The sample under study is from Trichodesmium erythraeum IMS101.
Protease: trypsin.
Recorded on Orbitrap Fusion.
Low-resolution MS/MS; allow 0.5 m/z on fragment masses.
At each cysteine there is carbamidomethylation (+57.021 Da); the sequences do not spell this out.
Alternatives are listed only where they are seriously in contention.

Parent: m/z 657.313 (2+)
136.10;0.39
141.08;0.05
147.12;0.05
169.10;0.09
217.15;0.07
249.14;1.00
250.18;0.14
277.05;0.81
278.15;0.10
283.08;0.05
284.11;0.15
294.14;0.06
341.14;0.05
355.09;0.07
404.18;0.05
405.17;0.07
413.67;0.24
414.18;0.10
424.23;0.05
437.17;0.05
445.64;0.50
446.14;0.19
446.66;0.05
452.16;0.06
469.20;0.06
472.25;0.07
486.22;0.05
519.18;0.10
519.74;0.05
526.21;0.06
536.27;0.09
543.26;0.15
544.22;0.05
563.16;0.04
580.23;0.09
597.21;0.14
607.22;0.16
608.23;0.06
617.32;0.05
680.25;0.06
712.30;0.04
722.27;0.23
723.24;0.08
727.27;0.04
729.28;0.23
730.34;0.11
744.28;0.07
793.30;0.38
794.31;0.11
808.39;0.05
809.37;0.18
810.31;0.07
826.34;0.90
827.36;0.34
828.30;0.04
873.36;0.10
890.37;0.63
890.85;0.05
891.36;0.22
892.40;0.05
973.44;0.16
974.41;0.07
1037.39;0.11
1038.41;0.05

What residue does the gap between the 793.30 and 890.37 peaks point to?
The residue mass of proline (P) is 97.05, which matches the gap of 97.07.

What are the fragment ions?
y1 147.12
y2 294.14
y4 536.27
y5 607.22
y6 722.27
y7 793.30
y8 890.37
y8++ 445.64
y9 1037.39
b2 277.05
b3 424.23
b8 892.40
y3-H2O 404.18
y3-NH3 405.17
y8-NH3 873.36
a2 249.14
y4-NH3 or y9++ 519.18
imm Y 136.10
y5 iso1 608.23
y6 iso1 723.24
y7 iso1 794.31
y9 iso1 1038.41

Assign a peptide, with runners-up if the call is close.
{"LYFPADANQM[Oxidation]K": 0.99}

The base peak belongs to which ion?
Ion a2 is the peak at m/z 249.14: the first 2 residues (LY), charge 1+, minus CO.